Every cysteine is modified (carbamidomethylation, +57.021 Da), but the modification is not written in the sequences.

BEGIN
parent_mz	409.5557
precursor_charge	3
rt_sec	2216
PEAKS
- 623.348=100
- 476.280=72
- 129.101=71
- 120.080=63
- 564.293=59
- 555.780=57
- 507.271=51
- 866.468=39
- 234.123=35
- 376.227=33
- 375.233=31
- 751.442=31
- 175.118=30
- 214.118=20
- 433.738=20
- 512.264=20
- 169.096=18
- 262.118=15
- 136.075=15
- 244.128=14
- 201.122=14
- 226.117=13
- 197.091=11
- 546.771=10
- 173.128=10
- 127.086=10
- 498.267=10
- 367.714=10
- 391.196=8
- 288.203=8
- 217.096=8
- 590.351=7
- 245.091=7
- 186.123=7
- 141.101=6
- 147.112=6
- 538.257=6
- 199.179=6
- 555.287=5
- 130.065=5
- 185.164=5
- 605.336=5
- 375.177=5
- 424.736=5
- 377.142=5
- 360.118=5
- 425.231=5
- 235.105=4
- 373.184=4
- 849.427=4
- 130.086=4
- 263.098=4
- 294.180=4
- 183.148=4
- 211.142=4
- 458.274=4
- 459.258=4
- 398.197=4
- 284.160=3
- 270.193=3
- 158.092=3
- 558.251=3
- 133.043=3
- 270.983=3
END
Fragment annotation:
y1	175.118
y2	288.203
y3	375.233
y4	476.280
y5	623.348
y6	751.442
y6++	376.227
y7	866.468
y7++	433.738
y8++	507.271
y9++	564.293
b2	214.118
y1-NH3	158.092
y2-H2O	270.193
y4-H2O	458.274
y4-NH3	459.258
y5-H2O	605.336
y6-NH3++	367.714
y7-H2O++	424.736
y8-H2O++	498.267
y9-H2O++	555.287
y9-NH3++	555.780
b2-NH3	197.091
a2	186.123
int SL-CO	173.128
int SL	201.122
int NF-CO	234.123
int DK	244.128
int NF	262.118
int NFD	377.142
int FDK	391.196
immonium F	120.080
Shortlist: {"VNFDKFTSLR": 0.99}
Mods: none
Formula: C56H87N15O16
Theoretical neutral mass: 1225.6455 Da
Matched intensity: 74%
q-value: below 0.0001
Protein: Acetyl-CoA acetyltransferase homolog, mitochondrial (kat-1, Q22100)
Residues: 240-249
Precursor neutral mass: 1225.645 Da
Residues whose order the peaks leave open: none

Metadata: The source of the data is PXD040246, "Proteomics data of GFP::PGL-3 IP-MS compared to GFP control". The biological material was derived from Caenorhabditis elegans. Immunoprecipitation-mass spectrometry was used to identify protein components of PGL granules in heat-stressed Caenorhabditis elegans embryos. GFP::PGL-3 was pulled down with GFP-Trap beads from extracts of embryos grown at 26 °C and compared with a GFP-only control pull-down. Sample conditions: material: embryos; treatment: heat stress (26 °C); extract: GFP-Trap immunoprecipitation. Digestion: trypsin. The instrument in this experiment was Orbitrap Exploris 480; ions were fragmented by HCD.